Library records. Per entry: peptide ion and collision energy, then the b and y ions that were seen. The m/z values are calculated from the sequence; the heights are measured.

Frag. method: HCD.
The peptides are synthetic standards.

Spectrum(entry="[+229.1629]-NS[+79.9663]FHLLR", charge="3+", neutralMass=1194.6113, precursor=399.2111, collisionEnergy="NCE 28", peaks={175.119: (18, "y1"), 269.677: (38, "y4(2+)"), 288.203: (33, "y2"), 343.211: (7, "y5(2+)"), 344.213: (11, "b1"), 398.173: (5, "b4(2+)"), 401.287: (100, "y3"), 511.211: (2, "b2"), 538.346: (25, "y4")})

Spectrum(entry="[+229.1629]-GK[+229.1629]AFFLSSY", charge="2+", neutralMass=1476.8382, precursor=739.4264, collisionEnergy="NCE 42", peaks={182.081: (19, "y1"), 269.113: (13, "y2"), 287.192: (4, "b1"), 356.145: (1, "y3"), 431.781: (100, "b4(2+)"), 505.315: (85, "b5(2+)"), 561.857: (32, "b6(2+)"), 605.373: (16, "b7(2+)"), 644.450: (15, "b2"), 648.889: (2, "b8(2+)"), 715.487: (19, "b3"), 862.555: (24, "b4"), 1009.624: (16, "b5"), 1209.740: (1, "b7")})

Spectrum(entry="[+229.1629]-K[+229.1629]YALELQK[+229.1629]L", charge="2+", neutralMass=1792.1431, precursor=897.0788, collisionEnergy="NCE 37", peaks={489.360: (61, "y2"), 532.331: (12, "b5(2+)"), 587.428: (100, "b1"), 617.418: (41, "y3"), 730.502: (45, "y4"), 750.491: (41, "b2"), 821.529: (46, "b3"), 831.531: (44, "b8(2+)"), 859.545: (31, "y5"), 934.613: (47, "b4"), 972.629: (18, "y6"), 1043.666: (28, "y7"), 1063.655: (79, "b5"), 1176.739: (35, "b6"), 1206.729: (45, "y8"), 1304.798: (32, "b7")})

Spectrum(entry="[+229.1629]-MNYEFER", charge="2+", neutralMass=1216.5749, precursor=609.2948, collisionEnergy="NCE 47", peaks={175.119: (100, "y1"), 304.162: (10, "y2"), 361.211: (37, "b1"), 451.230: (24, "y3"), 475.254: (80, "b2"), 580.273: (5, "y4"), 638.317: (33, "b3"), 743.336: (5, "y5"), 767.360: (32, "b4"), 857.379: (4, "y6"), 914.428: (2, "b5")})